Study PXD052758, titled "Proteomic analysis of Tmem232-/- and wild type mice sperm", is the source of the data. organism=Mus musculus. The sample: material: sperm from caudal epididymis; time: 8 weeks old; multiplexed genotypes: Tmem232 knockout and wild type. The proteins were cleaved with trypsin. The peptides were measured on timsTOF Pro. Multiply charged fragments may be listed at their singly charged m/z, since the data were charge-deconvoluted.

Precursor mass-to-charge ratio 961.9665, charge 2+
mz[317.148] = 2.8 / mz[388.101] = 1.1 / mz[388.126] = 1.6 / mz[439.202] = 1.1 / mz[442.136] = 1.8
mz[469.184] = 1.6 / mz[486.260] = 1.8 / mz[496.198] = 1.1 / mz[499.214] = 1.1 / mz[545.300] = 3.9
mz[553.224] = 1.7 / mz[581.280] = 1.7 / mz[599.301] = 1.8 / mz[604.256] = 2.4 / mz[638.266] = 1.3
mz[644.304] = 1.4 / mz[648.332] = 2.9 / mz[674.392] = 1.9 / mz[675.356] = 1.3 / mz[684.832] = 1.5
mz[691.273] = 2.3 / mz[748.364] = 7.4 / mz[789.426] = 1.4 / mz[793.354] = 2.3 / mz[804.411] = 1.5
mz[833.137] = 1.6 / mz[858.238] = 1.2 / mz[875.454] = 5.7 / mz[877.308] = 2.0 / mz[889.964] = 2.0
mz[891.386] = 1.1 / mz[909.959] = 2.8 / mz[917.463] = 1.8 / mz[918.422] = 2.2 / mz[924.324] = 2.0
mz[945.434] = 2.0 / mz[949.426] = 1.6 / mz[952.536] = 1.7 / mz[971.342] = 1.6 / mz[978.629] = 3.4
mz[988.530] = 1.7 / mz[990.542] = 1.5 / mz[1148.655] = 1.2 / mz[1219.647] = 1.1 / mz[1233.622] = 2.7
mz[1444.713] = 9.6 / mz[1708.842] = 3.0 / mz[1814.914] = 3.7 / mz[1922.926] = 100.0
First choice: VDTLC[+57.0215]TNMLSDKEQLR
Reliability: strong
Close rivals: nothing close
Calculated monoisotopic mass: 1921.9237 Da
Share of listed intensity explained: 58%
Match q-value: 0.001
From protein: Cullin-associated NEDD8-dissociated protein 1 (Cand1, Q6ZQ38)
Protein positions: 88-103
Protein's organism: Mus musculus
Measured neutral mass: 1921.918 Da
Peptide ends: one end was not made by the enzyme
Order taken from the database: V1-D2, L4-T6, N7-M8, S10-K12, E13-R16
Identified fragments: {"1922.926": "parent", "875.454": "y7", "545.300": "y4", "1708.842": "y14", "1233.622": "y10", "486.260": "y8-NH3++", "988.530": "y8", "804.411": "y13++"}